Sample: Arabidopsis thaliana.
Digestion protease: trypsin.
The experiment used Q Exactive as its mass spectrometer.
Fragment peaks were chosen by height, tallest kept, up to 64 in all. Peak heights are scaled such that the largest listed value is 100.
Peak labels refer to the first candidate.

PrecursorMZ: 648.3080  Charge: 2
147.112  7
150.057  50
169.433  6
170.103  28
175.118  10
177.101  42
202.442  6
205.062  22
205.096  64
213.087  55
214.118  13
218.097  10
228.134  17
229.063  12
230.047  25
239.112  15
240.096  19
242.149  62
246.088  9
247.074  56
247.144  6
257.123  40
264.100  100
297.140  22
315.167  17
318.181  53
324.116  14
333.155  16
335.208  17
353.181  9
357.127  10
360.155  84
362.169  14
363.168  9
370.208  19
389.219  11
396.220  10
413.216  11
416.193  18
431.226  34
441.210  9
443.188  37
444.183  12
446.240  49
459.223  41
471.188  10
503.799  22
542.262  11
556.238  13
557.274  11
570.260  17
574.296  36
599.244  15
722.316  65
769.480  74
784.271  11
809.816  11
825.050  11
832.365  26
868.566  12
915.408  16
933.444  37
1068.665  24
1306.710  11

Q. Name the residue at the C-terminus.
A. M, that is, methionine.

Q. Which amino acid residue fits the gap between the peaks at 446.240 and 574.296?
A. The interval measures 128.056 and matches glutamine (Q), residue mass 128.059.

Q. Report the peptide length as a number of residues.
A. Residue count: 11.

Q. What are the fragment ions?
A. 150.057 -> y1; 264.100 -> y2; 363.168 -> y3; 722.316 -> y6; 205.096 -> b2; 318.181 -> b3; 446.240 -> b4; 574.296 -> b5; 933.444 -> b8; 246.088 -> y2-H2O; 247.074 -> y2-NH3; 832.365 -> y7-H2O; 557.274 -> b5-NH3; 177.101 -> a2; 360.155 -> int. PDF; 362.169 -> int. DFV; 370.208 -> int. LQQ; 389.219 -> int. FLQ; 459.223 -> int. PDFV

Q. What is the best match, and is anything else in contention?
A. GFLQQPDFVNM
Estimated confidence: 99%
Competing matches: -

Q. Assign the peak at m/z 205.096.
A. m/z: 205.096 | Ion: b2 | Description: the first 2 residues (GF), charge 1+

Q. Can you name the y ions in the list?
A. y1, y2, y3 and y6.

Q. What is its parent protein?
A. Hsp70-Hsp90 organizing protein 1 (HOP1, Q9LNB6), residues 148 to 158; number of other genes with the same peptide: 1.

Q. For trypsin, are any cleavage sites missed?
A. No site was missed.